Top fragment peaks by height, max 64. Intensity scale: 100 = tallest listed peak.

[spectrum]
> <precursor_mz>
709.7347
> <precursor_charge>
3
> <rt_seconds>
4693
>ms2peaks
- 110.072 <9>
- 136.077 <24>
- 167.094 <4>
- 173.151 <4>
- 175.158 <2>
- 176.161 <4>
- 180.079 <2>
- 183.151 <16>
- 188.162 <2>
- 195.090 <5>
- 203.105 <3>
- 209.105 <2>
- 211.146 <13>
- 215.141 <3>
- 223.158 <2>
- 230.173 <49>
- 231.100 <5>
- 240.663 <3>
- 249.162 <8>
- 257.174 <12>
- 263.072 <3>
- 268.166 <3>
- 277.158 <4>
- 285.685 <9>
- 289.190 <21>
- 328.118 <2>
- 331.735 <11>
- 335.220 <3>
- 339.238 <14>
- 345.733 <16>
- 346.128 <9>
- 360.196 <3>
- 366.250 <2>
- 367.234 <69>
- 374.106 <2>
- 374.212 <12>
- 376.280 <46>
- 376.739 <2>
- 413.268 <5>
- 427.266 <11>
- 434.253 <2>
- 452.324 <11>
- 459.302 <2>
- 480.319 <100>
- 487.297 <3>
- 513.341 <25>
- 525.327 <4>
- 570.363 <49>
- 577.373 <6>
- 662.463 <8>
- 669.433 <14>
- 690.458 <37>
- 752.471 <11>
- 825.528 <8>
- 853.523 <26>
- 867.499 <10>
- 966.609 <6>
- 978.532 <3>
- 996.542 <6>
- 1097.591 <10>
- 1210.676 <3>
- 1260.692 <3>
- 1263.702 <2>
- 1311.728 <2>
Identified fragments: 376.280 -> y1 | 513.341 -> y2 | 257.174 -> y2++ | 570.363 -> y3 | 285.685 -> y3++ | 669.433 -> y4 | 335.220 -> y4++ | 367.234 -> b1 | 480.319 -> b2 | 240.663 -> b2++ | 577.373 -> b3 | 289.190 -> b3++ | 690.458 -> b4 | 345.733 -> b4++ | 853.523 -> b5 | 427.266 -> b5++ | 966.609 -> b6 | 1311.728 -> b9 | 752.471 -> y5-CH4SO | 867.499 -> y6-CH4SO | 996.542 -> y7-CH4SO | 1097.591 -> y8-CH4SO | 1210.676 -> y9-CH4SO | 525.327 -> b7-H2O++ | 339.238 -> a1 | 452.324 -> a2 | 662.463 -> a4 | 825.528 -> a5 | 167.094 -> internal GH-CO | 183.151 -> internal IP-CO | 195.090 -> internal GH | 203.105 -> internal TE-CO | 211.146 -> internal IP | 215.141 -> internal IT | 231.100 -> internal TE | 249.162 -> internal IY-CO | 263.072 -> internal DM[+15.9949] | 277.158 -> internal IY | 328.118 -> internal TED-H2O | 346.128 -> internal TED | 374.212 -> internal PIY | 487.297 -> internal IPIY | 110.072 -> immonium H | 136.077 -> immonium Y | 230.173 -> cleaved tag
Matches:
1. [+229.1629]-HIPIYITEDM[+15.9949]VGHK[+229.1629] - 99%
Mods: a TMT 6/10/11-plex tag on the N-terminus, oxidation on M10 and a TMT 6/10/11-plex tag on K14
Monoisotopic mass: 2126.1600 Da
Precursor mass error: +10.5 ppm
Intensity explained: 92%
Bond coverage: 11 of 13
From protein: Small ribosomal subunit protein uS19 (rpsS, B8G1X0)
Location: 57-70
Taxon: Desulfitobacterium hafniense
Precursor neutral mass: 2126.182 Da
Order not shown by the fragments: T7-D9

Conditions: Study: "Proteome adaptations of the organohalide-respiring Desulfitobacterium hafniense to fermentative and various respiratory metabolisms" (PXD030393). The origin of the sample is Desulfitobacterium hafniense DCB-2. Sample details: strain: DCB-2; material: cells; extract: OFF-Gel peptide fraction; fraction: 07. Digestion of the proteins employed trypsin. Which instrument and fragmentation? Orbitrap Fusion Lumos and HCD.